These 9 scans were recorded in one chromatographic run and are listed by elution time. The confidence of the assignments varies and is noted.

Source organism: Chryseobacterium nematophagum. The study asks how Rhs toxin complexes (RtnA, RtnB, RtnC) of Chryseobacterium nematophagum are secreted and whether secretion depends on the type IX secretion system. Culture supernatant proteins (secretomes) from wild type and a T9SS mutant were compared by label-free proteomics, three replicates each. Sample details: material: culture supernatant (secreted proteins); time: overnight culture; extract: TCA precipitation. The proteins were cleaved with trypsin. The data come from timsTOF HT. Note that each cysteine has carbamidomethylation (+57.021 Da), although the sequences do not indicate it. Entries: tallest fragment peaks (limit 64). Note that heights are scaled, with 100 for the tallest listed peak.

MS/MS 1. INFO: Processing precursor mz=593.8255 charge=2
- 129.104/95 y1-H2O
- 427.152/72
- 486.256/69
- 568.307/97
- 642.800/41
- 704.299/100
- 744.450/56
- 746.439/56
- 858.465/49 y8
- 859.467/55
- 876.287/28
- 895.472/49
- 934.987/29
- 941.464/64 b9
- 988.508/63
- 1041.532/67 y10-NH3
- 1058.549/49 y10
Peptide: KAENAQ[+0.9840]QGIVK (very low, 35%); alternatively KAENAQQ[+0.9840]GIVK (very low, 30%); alternatively KAEN[+0.9840]AQQGIVK (very low, 20%); alternatively other (very low, 15%)
The doubt is over which residue is modified.
Protein: Beta-glucosidase (D1632_13005, A0A3M7L715)
Residues: 25-35

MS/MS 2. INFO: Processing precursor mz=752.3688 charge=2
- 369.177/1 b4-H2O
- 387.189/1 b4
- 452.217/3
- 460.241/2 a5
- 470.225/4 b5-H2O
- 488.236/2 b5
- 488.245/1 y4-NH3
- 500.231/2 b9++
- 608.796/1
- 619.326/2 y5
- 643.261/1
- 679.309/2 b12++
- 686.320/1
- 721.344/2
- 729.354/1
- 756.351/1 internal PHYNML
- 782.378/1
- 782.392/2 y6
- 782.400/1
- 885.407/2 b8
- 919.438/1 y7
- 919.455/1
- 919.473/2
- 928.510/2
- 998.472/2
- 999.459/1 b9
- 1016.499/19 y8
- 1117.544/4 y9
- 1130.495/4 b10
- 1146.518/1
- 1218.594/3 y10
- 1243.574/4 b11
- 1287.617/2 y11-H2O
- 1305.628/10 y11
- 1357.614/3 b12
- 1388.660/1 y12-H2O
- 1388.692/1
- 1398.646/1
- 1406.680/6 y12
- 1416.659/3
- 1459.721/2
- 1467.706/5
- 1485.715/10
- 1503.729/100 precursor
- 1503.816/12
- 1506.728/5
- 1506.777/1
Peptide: PTSTTPHYNMLNK (very high, 99%)
PTMs: none
Monoisotopic mass: 1502.7188 Da
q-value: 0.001
Protein: OmpA family protein (D1632_16260, A0A3M7L582)
Residues: 245-257

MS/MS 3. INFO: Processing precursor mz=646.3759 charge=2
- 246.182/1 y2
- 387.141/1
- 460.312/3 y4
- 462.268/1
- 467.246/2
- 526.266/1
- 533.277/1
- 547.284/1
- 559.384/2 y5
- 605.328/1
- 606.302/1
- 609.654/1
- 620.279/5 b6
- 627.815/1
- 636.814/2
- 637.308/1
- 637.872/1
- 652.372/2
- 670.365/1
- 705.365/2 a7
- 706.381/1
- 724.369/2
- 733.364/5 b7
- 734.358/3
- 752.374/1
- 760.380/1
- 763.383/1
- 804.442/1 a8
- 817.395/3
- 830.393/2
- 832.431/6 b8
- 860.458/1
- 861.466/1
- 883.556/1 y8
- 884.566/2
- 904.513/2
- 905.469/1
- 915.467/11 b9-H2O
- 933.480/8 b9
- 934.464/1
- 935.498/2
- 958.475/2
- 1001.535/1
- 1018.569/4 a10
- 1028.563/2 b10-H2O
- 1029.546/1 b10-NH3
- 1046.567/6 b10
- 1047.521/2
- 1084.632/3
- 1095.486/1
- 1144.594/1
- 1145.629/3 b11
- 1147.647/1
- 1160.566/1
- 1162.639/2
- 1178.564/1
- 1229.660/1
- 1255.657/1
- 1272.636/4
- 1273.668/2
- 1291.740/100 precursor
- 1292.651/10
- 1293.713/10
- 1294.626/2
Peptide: QPNS[-18.0106]PNIVTIVK (moderate, 65%); alternatively other (very low, 35%)

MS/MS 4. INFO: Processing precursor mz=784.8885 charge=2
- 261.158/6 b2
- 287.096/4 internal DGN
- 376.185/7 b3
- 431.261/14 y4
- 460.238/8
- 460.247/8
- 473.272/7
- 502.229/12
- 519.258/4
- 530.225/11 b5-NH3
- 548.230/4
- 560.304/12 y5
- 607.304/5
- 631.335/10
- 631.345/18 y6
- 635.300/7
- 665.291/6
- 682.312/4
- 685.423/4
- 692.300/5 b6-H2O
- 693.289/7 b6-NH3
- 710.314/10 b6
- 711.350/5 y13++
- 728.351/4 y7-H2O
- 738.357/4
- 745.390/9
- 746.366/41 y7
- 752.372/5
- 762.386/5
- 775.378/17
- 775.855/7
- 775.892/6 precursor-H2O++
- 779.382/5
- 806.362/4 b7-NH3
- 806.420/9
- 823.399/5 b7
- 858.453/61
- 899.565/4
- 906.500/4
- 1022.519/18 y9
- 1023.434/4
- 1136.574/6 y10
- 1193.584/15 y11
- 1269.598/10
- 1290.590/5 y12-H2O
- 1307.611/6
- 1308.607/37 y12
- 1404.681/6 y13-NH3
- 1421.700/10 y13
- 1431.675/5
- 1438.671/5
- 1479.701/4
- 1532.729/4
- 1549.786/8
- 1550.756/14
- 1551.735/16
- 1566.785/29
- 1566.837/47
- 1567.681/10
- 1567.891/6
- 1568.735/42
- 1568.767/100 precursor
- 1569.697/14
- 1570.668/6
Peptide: FLDGNYLDAQ[+0.9840]GNIK (very high, 98%)
PTMs: deamidation on Q10
Monoisotopic mass: 1567.7518 Da
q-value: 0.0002

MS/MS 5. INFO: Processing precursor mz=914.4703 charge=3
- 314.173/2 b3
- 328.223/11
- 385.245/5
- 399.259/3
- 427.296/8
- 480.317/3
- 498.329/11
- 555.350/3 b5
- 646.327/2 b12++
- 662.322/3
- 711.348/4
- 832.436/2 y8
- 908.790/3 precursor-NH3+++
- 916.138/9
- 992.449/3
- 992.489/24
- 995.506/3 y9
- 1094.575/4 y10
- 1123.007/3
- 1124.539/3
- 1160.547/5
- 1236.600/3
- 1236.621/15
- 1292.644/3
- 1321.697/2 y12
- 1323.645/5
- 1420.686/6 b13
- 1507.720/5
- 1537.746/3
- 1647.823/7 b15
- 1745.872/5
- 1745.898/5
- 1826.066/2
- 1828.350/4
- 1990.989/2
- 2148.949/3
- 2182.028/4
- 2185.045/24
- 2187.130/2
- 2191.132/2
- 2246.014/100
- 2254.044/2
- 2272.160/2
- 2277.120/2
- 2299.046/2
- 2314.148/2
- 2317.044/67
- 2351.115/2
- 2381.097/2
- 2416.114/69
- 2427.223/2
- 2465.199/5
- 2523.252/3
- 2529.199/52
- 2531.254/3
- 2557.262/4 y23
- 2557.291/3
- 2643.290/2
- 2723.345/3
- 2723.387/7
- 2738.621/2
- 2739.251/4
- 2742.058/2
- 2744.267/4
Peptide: AIELKPDMANAHQ[+0.9840]NLVYTIIGDDAK (moderate, 70%); alternatively AIELKPDMAN[+0.9840]AHQNLVYTIIGDDAK (very low, 10%); alternatively AIELKPDMANAHQNLVYTIIGDDAK isolated at M+1 (very low, 5%); alternatively other (very low, 15%)

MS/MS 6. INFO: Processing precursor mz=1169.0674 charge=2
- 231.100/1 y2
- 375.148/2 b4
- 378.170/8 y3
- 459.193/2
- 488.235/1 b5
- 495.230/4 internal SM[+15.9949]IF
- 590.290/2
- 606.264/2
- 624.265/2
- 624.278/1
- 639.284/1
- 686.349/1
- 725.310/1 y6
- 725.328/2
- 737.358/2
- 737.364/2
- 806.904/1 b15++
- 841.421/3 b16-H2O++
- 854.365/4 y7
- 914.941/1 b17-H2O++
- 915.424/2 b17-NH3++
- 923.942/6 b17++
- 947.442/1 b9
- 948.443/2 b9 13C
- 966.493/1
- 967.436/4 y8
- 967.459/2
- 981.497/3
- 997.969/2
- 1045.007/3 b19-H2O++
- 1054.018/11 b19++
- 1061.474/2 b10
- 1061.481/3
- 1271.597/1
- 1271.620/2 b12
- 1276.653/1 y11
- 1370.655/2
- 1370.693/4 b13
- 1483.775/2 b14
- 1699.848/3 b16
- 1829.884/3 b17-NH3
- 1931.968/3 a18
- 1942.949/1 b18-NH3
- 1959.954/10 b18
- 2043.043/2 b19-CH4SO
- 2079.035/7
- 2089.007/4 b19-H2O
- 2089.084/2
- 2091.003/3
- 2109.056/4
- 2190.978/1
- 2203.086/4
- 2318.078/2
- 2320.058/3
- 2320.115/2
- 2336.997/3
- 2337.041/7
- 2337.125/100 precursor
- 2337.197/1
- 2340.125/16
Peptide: TGDTLSDEKNPIVLESM[+15.9949]IFPD (very high, 99%)
PTMs: oxidation on M17
Monoisotopic mass: 2336.1094 Da
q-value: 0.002
Protein: Elongation factor G (fusA, A0A3M7LG00)
Residues: 397-417

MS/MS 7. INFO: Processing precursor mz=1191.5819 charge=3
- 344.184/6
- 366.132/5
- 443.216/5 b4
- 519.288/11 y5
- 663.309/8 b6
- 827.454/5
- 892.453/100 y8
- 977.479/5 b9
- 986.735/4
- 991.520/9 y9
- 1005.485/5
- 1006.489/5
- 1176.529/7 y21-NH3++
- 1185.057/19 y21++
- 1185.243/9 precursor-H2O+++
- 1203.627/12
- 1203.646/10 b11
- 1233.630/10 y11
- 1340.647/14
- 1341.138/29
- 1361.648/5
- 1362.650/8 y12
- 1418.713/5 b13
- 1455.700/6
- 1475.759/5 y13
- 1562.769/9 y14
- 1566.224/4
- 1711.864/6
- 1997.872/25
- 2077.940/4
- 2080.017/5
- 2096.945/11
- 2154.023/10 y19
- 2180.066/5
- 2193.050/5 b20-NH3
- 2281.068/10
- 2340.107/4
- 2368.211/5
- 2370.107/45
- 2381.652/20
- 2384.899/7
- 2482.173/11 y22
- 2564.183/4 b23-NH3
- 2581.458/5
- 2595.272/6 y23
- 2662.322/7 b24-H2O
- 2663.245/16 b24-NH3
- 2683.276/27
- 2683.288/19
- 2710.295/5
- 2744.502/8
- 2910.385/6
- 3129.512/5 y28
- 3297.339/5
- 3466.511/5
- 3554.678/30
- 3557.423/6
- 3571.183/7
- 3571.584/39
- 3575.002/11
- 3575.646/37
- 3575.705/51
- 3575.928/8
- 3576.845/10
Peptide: QNTVGYSLNLISQSNDQFSLEQNVPFEGSTVR isolated at M+1 (high, 90%)
PTMs: none
Monoisotopic mass: 3570.7227 Da

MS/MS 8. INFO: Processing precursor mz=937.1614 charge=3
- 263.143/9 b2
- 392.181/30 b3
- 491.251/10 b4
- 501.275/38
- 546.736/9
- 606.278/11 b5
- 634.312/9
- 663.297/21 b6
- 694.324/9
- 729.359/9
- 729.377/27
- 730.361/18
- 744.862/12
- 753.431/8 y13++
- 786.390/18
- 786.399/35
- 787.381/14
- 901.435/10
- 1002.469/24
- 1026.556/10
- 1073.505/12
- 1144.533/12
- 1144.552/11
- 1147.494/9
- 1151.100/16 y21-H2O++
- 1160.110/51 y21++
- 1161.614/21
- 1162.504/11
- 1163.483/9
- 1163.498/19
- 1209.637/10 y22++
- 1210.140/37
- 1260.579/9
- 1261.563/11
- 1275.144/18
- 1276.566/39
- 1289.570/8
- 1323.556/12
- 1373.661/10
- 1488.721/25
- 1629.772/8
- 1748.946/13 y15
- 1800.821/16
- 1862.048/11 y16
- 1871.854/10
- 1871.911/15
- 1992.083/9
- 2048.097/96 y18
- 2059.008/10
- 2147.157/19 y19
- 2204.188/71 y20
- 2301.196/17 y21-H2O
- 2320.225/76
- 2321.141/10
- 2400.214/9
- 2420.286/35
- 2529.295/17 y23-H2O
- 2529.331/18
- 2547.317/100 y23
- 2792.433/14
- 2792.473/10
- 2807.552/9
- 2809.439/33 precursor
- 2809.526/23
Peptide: YVEVN[+0.9840]GVGEINEISDKLFAEVEKVK (high, 90%)
PTMs: deamidation on N5
Monoisotopic mass: 2808.4433 Da
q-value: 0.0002
Protein: Adenylate kinase (adk, A0A3M7L7U9)
Residues: 168-192

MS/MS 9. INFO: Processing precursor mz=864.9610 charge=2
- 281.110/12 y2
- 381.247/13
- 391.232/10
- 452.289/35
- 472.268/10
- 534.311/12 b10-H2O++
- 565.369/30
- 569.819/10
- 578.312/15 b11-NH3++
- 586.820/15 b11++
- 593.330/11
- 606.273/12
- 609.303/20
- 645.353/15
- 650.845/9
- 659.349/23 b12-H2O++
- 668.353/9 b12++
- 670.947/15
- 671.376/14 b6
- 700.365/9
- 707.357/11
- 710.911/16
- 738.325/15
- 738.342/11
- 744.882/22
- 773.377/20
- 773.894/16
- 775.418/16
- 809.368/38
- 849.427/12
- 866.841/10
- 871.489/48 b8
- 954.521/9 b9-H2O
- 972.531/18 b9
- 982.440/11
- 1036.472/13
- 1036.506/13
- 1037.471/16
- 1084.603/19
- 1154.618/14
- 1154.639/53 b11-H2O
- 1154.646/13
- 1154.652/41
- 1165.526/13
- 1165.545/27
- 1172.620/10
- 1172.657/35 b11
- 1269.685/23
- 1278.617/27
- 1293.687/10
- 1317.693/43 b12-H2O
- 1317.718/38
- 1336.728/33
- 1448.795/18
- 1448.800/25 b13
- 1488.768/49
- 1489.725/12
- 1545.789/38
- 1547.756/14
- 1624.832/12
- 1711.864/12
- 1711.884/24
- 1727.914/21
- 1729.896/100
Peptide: KSEQVVSLTLSYIFN[+0.9840] (moderate, 65%); alternatively other (very low, 35%)